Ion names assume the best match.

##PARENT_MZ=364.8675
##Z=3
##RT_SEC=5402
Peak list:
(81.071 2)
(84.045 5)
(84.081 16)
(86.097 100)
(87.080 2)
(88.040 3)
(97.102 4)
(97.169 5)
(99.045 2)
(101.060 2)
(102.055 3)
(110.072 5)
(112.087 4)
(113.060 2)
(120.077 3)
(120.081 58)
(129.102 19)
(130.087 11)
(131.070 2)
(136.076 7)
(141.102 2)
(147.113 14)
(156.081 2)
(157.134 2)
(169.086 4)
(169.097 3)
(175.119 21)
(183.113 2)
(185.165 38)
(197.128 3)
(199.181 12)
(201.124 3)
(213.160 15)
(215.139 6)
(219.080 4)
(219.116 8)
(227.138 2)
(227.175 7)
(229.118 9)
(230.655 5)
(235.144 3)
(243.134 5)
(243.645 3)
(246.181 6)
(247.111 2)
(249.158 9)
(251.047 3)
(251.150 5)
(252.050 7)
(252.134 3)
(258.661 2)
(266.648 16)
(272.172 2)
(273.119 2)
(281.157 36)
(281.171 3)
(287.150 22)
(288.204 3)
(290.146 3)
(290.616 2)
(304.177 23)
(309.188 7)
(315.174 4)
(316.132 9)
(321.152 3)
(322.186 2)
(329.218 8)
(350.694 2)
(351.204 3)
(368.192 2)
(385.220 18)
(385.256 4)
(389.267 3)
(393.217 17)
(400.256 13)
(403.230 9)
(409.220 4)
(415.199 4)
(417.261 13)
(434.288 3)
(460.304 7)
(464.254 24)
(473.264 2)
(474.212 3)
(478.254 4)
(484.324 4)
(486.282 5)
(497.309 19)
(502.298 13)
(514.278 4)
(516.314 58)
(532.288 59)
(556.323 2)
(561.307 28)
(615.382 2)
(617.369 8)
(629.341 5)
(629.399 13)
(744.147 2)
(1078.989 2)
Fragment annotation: 147.113 (y1); 246.181 (y2); 393.217 (y3); 464.254 (y4); 561.307 (y5); 281.157 (y5++); 473.264 (y8++); 304.177 (b2); 417.261 (b3); 532.288 (b4); 266.648 (b4++); 629.341 (b5); 315.174 (b5++); 350.694 (b6++); 129.102 (y1-H2O); 130.087 (y1-NH3); 329.218 (y3-CH4SO); 400.256 (y4-CH4SO); 497.309 (y5-CH4SO); 249.158 (y5-CH4SO++); 287.150 (b2-NH3); 514.278 (b4-H2O); 389.267 (a3); 141.102 (PA-CO internal); 169.097 (PA internal); 201.124 (LD-CO internal); 219.080 (AM[Oxidation] internal); 219.116 (M[Oxidation]V-CO internal); 229.118 (LD internal); 247.111 (M[Oxidation]V internal); 316.132 (PAM[Oxidation] internal); 385.220 (RLD internal); 415.199 (PAM[Oxidation]V internal); 84.081 (Imm-K-NH3); 86.097 (Imm-L/I); 88.040 (Imm-D); 112.087 (Imm-R-NH3); 120.081 (Imm-F)
Interpretation: FRLDPAM[Oxidation]VK (99%)
PTMs: oxidation on M7 | Formula: C49H81N13O13S | Monoisotopic mass: 1091.5798 Da | Share of listed intensity explained: 62% | Cleavages seen: 8 of 8 | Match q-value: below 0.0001 | Precursor neutral mass: 1091.581 Da

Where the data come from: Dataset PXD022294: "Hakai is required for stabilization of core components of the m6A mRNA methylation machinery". The biological material was derived from Drosophila melanogaster. Digestion: trypsin. Fragment spectra were generated by HCD and measured on Q Exactive Plus.